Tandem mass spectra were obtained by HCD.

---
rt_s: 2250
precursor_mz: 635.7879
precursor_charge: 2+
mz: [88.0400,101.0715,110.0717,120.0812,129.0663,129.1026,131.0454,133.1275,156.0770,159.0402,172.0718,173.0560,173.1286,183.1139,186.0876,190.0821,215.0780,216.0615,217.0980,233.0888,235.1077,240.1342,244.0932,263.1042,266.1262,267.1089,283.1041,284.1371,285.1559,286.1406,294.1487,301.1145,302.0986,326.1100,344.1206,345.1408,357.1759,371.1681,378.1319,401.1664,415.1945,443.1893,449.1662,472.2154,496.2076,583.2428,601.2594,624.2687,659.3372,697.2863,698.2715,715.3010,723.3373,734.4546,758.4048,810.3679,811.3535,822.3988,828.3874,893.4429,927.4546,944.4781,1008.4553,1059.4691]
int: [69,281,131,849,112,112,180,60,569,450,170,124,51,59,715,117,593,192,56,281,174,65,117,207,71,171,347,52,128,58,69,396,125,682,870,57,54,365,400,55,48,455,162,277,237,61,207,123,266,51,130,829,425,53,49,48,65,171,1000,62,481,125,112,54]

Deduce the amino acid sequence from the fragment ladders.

The uncharged mass of the precursor at m/z 635.7879 (2+) is 1269.561 Da.

y ladder, starting at 19.018 for water plus a proton, read from the C-terminus:
y1 156.0770: +137.0592 = H
y2 284.1371: +128.0601 = Q
y3 371.1681: +87.0310 = S
y4 472.2154: +101.0473 = T
y5 601.2594: +129.0440 = E
y6 715.3010: +114.0416 = N
y7 828.3874: +113.0864 = L/I
y8 927.4546: +99.0672 = V
Taking the last y ion from MH+ leaves 343.11 = unidentified residues

b ions: N-terminus first, starting mass one proton (1.007):
b1 159.0402: +158.0329 = D with the terminal +43.01
b2 216.0615: +57.0213 = G
b3 344.1206: +128.0591 = Q
b4 443.1893: +99.0687 = V

(+43.01)-DGQVINETSQH is the matched peptide, and its calculated mass is 1269.559 Da. The steps do not tell L from I, so the letters chosen there are not shown by the ladders.

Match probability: 99%
Ion assignments: 88.0400 is imm. D, 101.0715 is imm. Q, 110.0717 is imm. H, 131.0454 is a1, 156.0770 is y1, 159.0402 is b1, 186.0876 is internal GQ, 216.0615 is b2, 244.0932 is internal NE, 266.1262 is y2-H2O, 267.1089 is y2-NH3, 284.1371 is y2, 285.1559 is internal GQV, 326.1100 is b3-H2O, 344.1206 is b3, 345.1408 is internal NET, 357.1759 is internal INE, 371.1681 is y3, 415.1945 is a4, 443.1893 is b4, 472.2154 is y4, 583.2428 is y5-H2O, 601.2594 is y5, 697.2863 is y6-H2O, 698.2715 is y6-NH3, 715.3010 is y6, 810.3679 is y7-H2O, 811.3535 is y7-NH3, 828.3874 is y7, 927.4546 is y8